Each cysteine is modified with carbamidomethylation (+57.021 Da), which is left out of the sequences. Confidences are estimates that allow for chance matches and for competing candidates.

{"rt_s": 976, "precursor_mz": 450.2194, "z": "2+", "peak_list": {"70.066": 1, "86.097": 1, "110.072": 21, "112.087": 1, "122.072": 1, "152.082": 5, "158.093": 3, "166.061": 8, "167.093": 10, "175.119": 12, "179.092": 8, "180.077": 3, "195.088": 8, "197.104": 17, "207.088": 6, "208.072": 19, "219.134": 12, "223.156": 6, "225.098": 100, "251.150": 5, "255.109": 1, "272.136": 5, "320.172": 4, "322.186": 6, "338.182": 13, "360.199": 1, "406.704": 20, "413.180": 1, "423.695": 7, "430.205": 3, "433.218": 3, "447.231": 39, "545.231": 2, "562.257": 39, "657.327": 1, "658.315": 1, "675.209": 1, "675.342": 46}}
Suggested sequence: SHLDSANR
ID confidence: confident, 99%
Modified residues: none | Monoisotopic mass: 898.4257 Da | Precursor error: -1.6 ppm | Explained intensity: 79% | Protein match: Paramyosin, long form (Prm, P35415) | Location: 620-627 | Observed mass: 898.424 Da | Order not fixed by the main ion series: A6-N7
Fragment matches: {"175.119": "y1", "360.199": "y3", "447.231": "y4", "562.257": "y5", "675.342": "y6", "406.704": "y7++", "225.098": "b2", "338.182": "b3", "158.093": "y1-NH3", "272.136": "y2-NH3", "430.205": "y4-NH3", "545.231": "y5-NH3", "657.327": "y6-H2O", "658.315": "y6-NH3", "207.088": "b2-H2O", "320.172": "b3-H2O", "197.104": "a2", "223.156": "internal HL-CO", "251.150": "internal HL", "86.097": "immonium L/I", "110.072": "immonium H", "112.087": "immonium R-NH3"}

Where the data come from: The sample analysed here came from Drosophila melanogaster. The study examines how the CELF family RNA-binding protein Bruno 1 (Bru1) controls myofibril assembly, growth and maturation and a developmental splicing transition in Drosophila indirect flight muscle. Whole-proteome label-free mass spectrometry compared control (w1118) and bru1 mutant (bru1M2) flight muscle at 72 h after puparium formation and in 1-day adults, with 4 biological replicates per genotype, alongside mRNA-Seq. Sample details: material: flight muscle. Peptides were generated by digestion with trypsin. Fragmentation by HCD; spectra measured on Q Exactive HF.